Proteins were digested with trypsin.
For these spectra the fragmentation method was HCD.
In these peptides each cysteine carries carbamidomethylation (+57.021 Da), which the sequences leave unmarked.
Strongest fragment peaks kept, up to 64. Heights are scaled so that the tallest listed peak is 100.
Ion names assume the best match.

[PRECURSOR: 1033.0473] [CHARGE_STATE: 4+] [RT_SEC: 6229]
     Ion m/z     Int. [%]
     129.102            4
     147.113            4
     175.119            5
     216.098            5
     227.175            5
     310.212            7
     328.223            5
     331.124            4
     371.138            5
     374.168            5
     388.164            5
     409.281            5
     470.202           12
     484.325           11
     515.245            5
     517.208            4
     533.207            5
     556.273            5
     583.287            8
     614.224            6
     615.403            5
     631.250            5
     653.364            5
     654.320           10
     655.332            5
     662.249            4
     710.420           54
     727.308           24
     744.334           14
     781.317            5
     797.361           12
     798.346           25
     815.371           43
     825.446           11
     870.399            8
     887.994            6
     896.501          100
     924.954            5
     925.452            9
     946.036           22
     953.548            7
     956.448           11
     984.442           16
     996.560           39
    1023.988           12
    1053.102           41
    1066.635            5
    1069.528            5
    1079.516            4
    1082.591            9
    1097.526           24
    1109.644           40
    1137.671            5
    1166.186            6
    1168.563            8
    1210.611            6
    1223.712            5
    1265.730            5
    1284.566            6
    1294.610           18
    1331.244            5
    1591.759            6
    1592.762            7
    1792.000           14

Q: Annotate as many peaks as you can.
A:
896.50,y16++
710.42,y6
815.37,b7
1053.10,y19++
1109.64,y20++
996.56,y18++
798.35,b7-NH3
727.31,b6-NH3
946.04,y17++
1792.00,y16
744.33,b6
470.20,internal-PWGE
797.36,b7-H2O
825.45,y7
484.33,y4
654.32,internal-PWGELA
583.29,internal-PWGEL
310.21,internal-PVL
953.55,y8
1284.57,b11
1166.19,y21++
887.99,y16-NH3++
614.22,b5-NH3
216.10,internal-TN
1137.67,y10
227.18,internal-II
371.14,b3-NH3
175.12,y1
631.25,b5
1331.24,y24++
388.16,b3
1066.64,y9
328.22,internal-ILT
1265.73,y11
517.21,b4
331.12,internal-TDN

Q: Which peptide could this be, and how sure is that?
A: QMQENLAPWGELATDNIILTVPTTNLQALKDPEPVLR (99%)

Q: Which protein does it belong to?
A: TRPM8 channel-associated factor 2 (TCAF2, A6NFQ2), residues 653 to 689.

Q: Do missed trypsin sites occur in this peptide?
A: Yes, 1; the enzyme did not cut after K30.

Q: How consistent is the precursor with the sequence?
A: Calculated m/z: 1033.0464; error: +0.9 ppm.